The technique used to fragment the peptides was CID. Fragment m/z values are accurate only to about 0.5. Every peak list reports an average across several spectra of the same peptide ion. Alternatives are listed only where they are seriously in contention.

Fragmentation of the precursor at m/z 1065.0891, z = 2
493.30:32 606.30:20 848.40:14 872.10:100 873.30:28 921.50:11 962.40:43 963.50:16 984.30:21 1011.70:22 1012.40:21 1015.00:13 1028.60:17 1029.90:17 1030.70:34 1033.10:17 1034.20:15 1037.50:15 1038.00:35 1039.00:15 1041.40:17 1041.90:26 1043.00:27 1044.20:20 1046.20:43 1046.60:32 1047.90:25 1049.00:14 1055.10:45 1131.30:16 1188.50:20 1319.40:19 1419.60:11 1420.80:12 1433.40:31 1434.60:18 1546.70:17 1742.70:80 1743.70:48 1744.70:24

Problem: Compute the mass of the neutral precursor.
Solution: 2128.164 Da, calculated as (m/z − 1.00728) × 2.

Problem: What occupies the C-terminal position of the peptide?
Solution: Lysine, K.

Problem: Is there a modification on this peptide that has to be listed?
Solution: Yes. On the peptide: carbamidomethylation on C16.

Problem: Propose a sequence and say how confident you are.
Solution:
#1 SLSVPVLNMLLNELLC(+57.02)VSK 99%

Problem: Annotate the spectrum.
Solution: y4 = 493.30 | y5 = 606.30 | y7 = 848.40 | y15(2+) = 872.10 | y16(2+) = 921.50 | y8 = 962.40 | y8 13C = 963.50 | y18-H2O(2+) = 1012.40 | b10-NH3 = 1037.50 | y10 = 1188.50 | y11 = 1319.40 | y12 = 1433.40 | y12 13C = 1434.60 | y13 = 1546.70 | y15 = 1742.70 | y15 13C = 1743.70